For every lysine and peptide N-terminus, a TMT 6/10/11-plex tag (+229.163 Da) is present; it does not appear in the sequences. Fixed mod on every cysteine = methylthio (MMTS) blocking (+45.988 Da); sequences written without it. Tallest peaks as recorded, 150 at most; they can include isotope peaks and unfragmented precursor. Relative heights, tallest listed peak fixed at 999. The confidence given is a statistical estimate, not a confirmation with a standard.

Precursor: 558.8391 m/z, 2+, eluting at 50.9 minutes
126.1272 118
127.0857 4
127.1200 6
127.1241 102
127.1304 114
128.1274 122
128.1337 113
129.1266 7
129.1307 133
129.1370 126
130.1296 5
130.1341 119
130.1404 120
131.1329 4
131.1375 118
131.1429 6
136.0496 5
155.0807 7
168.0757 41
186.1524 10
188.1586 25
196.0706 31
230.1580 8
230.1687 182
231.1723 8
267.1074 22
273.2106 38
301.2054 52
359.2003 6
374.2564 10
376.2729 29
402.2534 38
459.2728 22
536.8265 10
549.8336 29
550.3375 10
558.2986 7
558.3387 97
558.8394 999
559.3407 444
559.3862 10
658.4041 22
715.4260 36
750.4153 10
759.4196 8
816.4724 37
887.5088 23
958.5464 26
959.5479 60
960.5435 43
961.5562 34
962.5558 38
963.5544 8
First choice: ATGPGQK - 0.98
Modified residues: only the fixed ones; Elemental formula: C43[13C]8H87N11[15N]2O14; Calculated monoisotopic mass: 1115.6705 Da; Mass error: -6.1 ppm; Intensity explained: 86%; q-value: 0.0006; Precursor neutral mass: 1115.664 Da
Annotation: reporter 126.13, reporter 127.12, reporter 127.12, reporter 127.13, reporter 128.13, reporter 128.13, reporter 129.13, reporter 129.13, reporter 129.14, reporter 130.13, reporter 130.13, reporter 130.14, reporter 131.13, reporter 131.14, reporter 131.14, cleaved tag 230.17, cleaved tag iso1 231.17, a1 273.21, b1 301.21, a2 374.26, y1 376.27, b2 402.25, b3 459.27, parent-H2O(2+) 549.83, parent-H2O(2+) iso1 550.34, parent(2+) 558.84, parent(2+) iso1 559.34, y4 658.40, y5 715.43, y6 816.47

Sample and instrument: The study covers Mus musculus and Rattus norvegicus. The protease used was trypsin. The instrument in this experiment was Q Exactive HF.